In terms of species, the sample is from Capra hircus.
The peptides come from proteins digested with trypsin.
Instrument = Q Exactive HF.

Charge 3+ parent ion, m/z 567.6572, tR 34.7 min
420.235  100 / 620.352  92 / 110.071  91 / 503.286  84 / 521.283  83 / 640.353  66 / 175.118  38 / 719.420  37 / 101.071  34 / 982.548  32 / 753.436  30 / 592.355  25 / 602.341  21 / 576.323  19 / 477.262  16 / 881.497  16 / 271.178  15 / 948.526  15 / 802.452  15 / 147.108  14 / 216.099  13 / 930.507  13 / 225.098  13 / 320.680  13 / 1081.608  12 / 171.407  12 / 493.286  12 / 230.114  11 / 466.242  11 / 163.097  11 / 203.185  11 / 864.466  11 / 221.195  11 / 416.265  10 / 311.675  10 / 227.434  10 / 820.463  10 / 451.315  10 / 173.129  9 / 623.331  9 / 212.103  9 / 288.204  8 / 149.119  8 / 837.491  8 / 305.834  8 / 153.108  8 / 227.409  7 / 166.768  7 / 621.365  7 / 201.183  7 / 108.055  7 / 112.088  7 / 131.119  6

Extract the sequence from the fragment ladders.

Since the precursor at m/z 567.6572 has charge 3+, its neutral mass is 1699.950 Da.

Take water plus a proton (19.018) as the start and read the y series from the C-terminus:
y1 175.118: +156.100 = R
y2 288.204: +113.086 = L/I
y3 416.265: +128.061 = Q
y4 503.286: +87.021 = S
y5 640.353: +137.067 = H
y6 753.436: +113.083 = L/I
y7 881.497: +128.061 = Q
y8 982.548: +101.051 = T
y9 1081.608: +99.060 = V
Remaining mass between the last y ion and MH+: 619.35 = an unread stretch

The b ladder begins at 1.007 (a proton) and is read from the N-terminus:
b1 420.235: +419.228 = D with the terminal +304.21
b2 521.283: +101.048 = T
b3 620.352: +99.069 = V
b4 719.420: +99.068 = V
b5 820.463: +101.043 = T
b6 948.526: +128.063 = Q

Peptide match [+304.2054]-DTVVTQLHSQIR; calc. mass 1699.952 Da. Telling L from I takes more than these masses.

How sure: 99%
Fragment ions: Imm-Q at 101.071, Imm-H at 110.071, Imm-R-NH3 at 112.088, y1 at 175.118, internal TQ-H2O at 212.103, internal SQ at 216.099, internal HS at 225.098, internal TQ at 230.114, y2-NH3 at 271.178, y2 at 288.204, y5-H2O^2 at 311.675, y5^2 at 320.680, y3 at 416.265, b1 at 420.235, internal QLHS at 466.242, a2 at 493.286, y4 at 503.286, b2 at 521.283, a3 at 592.355, b3-H2O at 602.341, b3 at 620.352, y5-NH3 at 623.331, y5 at 640.353, b4 at 719.420, y6 at 753.436, b5-H2O at 802.452, b5 at 820.463, y7-NH3 at 864.466, y7 at 881.497, b6-H2O at 930.507, b6 at 948.526, y8 at 982.548, y9 at 1081.608